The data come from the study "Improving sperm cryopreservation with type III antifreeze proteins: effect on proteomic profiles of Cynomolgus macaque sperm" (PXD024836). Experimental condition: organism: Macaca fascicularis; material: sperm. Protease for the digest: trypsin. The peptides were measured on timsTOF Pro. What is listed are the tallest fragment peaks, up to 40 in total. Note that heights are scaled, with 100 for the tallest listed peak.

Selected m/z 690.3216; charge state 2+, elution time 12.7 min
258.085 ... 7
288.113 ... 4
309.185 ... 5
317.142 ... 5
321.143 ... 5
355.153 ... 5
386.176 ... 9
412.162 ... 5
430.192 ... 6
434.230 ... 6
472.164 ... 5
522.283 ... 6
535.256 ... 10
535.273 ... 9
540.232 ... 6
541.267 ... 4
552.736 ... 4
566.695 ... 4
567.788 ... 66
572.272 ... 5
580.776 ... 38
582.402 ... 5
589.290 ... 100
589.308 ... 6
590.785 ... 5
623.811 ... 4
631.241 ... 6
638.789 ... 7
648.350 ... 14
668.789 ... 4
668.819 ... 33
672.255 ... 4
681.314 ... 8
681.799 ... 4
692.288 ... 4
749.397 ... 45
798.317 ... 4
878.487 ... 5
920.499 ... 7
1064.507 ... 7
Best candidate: SDPC(cam)K(carb)TLTSAEK
Confidence: 0.90
Modified residues: carbamidomethylation on C4 and carbamylation on K5 | Formula: C55H94N16O23S | Precursor mass error: -8.1 ppm | Matched intensity: 49% | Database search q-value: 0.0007
Assigned peaks:
434.230: y4+
535.273: y5+ +T
648.350: y6+ +L
749.397: y7+ +T
920.499: y8+ +K(carb)
589.290: y10++ +PC(cam)
631.241: b5+
580.776: y10-NH3++
681.314: prec-H2O++
681.799: prec-NH3++